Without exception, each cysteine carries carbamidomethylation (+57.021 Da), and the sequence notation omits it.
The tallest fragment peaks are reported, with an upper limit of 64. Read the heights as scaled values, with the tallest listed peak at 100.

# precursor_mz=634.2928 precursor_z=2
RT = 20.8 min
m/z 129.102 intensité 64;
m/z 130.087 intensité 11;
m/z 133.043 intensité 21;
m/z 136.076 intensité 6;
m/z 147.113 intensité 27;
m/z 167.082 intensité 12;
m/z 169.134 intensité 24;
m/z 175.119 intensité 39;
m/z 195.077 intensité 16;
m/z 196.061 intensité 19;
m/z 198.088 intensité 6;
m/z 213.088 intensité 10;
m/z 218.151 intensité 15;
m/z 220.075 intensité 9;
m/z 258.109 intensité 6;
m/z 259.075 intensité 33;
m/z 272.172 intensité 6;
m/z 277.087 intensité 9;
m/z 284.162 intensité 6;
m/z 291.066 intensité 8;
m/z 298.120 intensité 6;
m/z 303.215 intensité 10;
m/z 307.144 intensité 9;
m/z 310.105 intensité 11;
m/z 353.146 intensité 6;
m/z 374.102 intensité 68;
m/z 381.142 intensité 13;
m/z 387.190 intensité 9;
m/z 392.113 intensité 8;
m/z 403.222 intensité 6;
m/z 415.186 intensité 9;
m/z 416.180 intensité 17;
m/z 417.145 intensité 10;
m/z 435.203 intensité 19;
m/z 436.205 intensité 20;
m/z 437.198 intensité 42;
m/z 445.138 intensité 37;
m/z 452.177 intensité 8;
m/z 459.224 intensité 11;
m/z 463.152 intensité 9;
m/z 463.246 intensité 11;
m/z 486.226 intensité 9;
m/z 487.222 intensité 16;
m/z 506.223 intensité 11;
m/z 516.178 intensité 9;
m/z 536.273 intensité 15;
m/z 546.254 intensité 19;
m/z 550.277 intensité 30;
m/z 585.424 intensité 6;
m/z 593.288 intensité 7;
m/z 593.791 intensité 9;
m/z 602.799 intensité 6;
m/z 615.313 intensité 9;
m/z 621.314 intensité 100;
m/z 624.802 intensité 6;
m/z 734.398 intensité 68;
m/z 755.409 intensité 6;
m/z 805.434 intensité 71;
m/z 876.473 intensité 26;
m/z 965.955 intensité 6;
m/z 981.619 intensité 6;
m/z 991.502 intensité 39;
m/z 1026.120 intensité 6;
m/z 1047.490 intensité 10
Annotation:
y1 175.119
y2 303.215
y3 463.246
y4 550.277
y5 621.314
y6 734.398
y7 805.434
y7++ 403.222
y8 876.473
y9 991.502
b2 277.087
b3 392.113
b4 463.152
b2-CH4SO 213.088
b2-H2O 259.075
b3-H2O 374.102
b4-H2O 445.138
b5-H2O 516.178
internal-DAA 258.109
C(cam) immonium 133.043
Suggested sequence: EM(ox)DAAIASCKR
ID confidence: 0.99
PTMs: oxidation on M2 | Bonds covered: 9 of 10 | Order not shown by the fragments: E1-M2

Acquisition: Species: Homo sapiens. Conditions of this sample: clinical group: histologically normal; time: fetal; material: liver; extract: basic reversed-phase peptide fractionation; method: basic reversed-phase fractionation, LTQ Orbitrap Elite; fraction: 08. The fragmentation method was HCD.